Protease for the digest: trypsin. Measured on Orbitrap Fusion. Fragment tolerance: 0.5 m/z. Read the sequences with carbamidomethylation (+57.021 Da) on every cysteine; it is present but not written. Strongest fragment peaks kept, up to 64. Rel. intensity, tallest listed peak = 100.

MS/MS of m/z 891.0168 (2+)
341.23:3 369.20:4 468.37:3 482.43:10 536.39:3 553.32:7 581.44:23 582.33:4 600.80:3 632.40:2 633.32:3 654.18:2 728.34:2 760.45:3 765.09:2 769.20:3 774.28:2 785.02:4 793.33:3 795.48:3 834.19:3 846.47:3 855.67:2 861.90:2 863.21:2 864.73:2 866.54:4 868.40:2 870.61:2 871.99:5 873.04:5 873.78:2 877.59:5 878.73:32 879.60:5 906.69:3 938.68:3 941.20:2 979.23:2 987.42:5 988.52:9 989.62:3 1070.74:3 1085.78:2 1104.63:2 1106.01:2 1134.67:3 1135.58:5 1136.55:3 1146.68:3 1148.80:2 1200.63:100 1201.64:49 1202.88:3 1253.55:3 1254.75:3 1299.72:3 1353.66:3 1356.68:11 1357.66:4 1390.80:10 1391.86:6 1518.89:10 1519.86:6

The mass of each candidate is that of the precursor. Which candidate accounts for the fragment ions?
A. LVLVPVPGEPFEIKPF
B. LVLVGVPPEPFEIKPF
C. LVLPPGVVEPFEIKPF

Answer: B
Per candidate, the matched b and y ions number 9 for A, 14 for B and 10 for C.

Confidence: very high
Peak identities:
1200.63  y10
1201.64  y10 M+1
581.44  b6
1356.68  y12
1518.89  b14
482.43  b5
1390.80  b13
988.52  y8-H2O
553.32  a6
1519.86  b14 M+1
1391.86  b13 M+1
877.59  y7
785.02  y14^2
582.33  b6 M+1
1357.66  y12 M+1
989.62  y8-H2O M+1
633.32  y5
1299.72  y11
600.80  y10^2
1148.80  b11